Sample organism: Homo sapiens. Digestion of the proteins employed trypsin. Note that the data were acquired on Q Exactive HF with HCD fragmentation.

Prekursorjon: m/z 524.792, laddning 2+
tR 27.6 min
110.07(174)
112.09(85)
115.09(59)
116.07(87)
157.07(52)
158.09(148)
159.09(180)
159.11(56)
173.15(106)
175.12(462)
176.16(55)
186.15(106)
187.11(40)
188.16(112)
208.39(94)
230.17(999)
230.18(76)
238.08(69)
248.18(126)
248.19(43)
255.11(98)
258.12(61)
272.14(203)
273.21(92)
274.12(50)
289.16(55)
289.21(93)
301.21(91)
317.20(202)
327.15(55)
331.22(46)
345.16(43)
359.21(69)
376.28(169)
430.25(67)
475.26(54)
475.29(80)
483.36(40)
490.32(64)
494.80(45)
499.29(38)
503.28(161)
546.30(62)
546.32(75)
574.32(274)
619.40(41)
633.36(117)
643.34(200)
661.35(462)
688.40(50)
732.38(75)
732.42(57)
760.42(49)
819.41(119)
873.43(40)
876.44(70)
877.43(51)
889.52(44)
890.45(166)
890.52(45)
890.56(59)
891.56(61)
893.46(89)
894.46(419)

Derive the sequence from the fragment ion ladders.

The precursor appears at m/z 524.792 with charge 2+; its neutral mass is 1047.569 Da.

y-ion ladder, read starting at the C-terminus, from H2O plus a proton (19.018):
y1 175.12: +156.10 = R
y2 289.16: +114.04 = N
y4 475.26: +186.10 = tentatively S + V, order unknown
y5 546.30: +71.04 = A
y6 732.38: +186.08 = W
How far from the last y ion to MH+? 316.20 = S with the terminal +229.16

Reading from the N-terminal end, the b series starts at a proton (1.007):
b1 317.20: +316.19 = S with the terminal +229.16
b2 503.28: +186.08 = W
b3 574.32: +71.04 = A
b4 661.35: +87.03 = S
b5 760.42: +99.07 = V
MH+ less water exceeds the last b ion by 270.15, corresponding to tentatively N + R, order unknown

Calculated mass 1047.566 Da; matched peptide [+229.1629]-SWASVNR.

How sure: 99%
Identified fragments: [(175.12, "y_1 +R"), (289.16, "y_2 +N"), (475.26, "y_4 +SV"), (546.30, "y_5 +A"), (732.38, "y_6 +W"), (317.20, "b_1 +[+229.1629]-S"), (503.28, "b_2 +W"), (574.32, "b_3 +A"), (661.35, "b_4 +S"), (760.42, "b_5 +V"), (158.09, "y_1-NH3"), (272.14, "y_2-NH3"), (643.34, "b_4-H2O"), (289.21, "a_1"), (475.29, "a_2"), (546.32, "a_3"), (633.36, "a_4"), (327.15, "int. WAS-H2O"), (345.16, "int. WAS"), (112.09, "imm(R-NH3)"), (159.09, "imm(W)"), (230.17, "intact tag")]